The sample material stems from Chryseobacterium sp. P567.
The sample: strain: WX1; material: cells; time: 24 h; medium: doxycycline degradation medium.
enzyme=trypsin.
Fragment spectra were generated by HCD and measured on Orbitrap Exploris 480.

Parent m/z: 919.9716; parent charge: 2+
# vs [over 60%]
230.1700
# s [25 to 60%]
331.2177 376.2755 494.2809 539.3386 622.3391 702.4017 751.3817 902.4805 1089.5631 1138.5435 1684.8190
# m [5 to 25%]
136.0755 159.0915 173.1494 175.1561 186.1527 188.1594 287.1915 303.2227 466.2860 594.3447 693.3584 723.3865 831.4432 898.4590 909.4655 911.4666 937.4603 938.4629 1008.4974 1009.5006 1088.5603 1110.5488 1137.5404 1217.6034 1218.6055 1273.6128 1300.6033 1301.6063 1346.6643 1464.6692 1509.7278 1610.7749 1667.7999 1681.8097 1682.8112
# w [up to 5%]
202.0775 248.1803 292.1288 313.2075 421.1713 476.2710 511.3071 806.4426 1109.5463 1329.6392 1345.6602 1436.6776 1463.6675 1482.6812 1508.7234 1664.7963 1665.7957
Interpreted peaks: 376.2755 -> y1, 539.3386 -> y2, 702.4017 -> y3, 831.4432 -> y4, 902.4805 -> y5, 1088.5603 -> y6, 1217.6034 -> y7, 1345.6602 -> y8, 1508.7234 -> y9, 331.2177 -> b1, 494.2809 -> b2, 622.3391 -> b3, 751.3817 -> b4, 937.4603 -> b5, 1008.4974 -> b6, 1137.5404 -> b7, 1300.6033 -> b8, 1463.6675 -> b9, 476.2710 -> b2-H2O, 303.2227 -> a1, 466.2860 -> a2, 594.3447 -> a3, 723.3865 -> a4, 909.4655 -> a5, 1109.5463 -> a7, 292.1288 -> YQ internal, 421.1713 -> YQE internal, 136.0755 -> imm Y, 159.0915 -> imm W, 230.1700 -> tag ion, 938.4629 -> b5 M+1, 1009.5006 -> b6 M+1, 1110.5488 -> a7 M+1
Candidates:
1) (tmt)-TYQEWAEYYK(tmt) [0.99]
Precursor error: -0.3 ppm
Share of listed intensity explained: 66%
Bonds covered: 9 of 9
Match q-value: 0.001
Precursor neutral mass: 1837.929 Da